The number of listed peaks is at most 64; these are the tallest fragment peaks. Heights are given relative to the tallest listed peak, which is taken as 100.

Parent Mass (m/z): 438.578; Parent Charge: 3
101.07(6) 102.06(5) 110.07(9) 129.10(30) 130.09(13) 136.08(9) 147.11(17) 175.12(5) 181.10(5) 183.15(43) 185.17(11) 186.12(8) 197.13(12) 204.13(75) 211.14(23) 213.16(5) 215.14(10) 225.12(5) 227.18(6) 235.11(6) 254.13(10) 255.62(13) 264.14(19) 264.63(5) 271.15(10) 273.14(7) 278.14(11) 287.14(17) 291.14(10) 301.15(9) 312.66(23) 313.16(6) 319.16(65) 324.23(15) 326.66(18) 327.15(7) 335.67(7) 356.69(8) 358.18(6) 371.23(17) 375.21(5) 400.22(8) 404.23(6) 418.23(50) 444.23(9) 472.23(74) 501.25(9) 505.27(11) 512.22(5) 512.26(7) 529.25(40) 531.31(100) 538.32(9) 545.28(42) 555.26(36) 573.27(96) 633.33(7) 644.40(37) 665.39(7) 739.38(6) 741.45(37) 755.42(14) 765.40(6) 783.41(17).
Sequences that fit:
1) NRSNTPILVDGK (prob. 99%)
PTMs: none
Calculated monoisotopic mass: 1312.7099 Da
Explained intensity: 78%
Stretches of unproven order: N1-R2
Peaks accounted for: 129.10 = y1-H2O, 130.09 = y1-NH3, 147.11 = y1, 183.15 = int(PI-CO), 185.17 = int(LV-CO), 186.12 = y2-H2O, 204.13 = y2, 211.14 = int(PI), 213.16 = int(LV), 227.18 = int(IL), 254.13 = b2-NH3, 271.15 = b2, 278.14 = b5-H2O^2, 287.14 = b5^2, 301.15 = y3-H2O, 319.16 = y3, 324.23 = int(PIL), 326.66 = b6-H2O^2, 327.15 = b6-NH3^2, 335.67 = b6^2, 358.18 = b3, 371.23 = y7^2, 400.22 = y4-H2O, 418.23 = y4, 444.23 = a4, 472.23 = b4, 531.31 = y5, 538.32 = int(PILVD), 545.28 = a5, 555.26 = b5-H2O, 573.27 = b5, 644.40 = y6, 741.45 = y7, 755.42 = a7, 765.40 = b7-H2O, 783.41 = b7

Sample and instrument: The sample material stems from Homo sapiens. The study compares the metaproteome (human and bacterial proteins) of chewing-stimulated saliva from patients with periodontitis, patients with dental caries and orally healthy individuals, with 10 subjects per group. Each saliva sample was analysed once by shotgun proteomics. Conditions of this sample: material: stimulated saliva; extract: LysC and trypsin digest; method: nano-LC C18 reversed phase, Q Exactive HF, top12 DDA HCD. Proteins were proteolysed with trypsin. These are HCD spectra.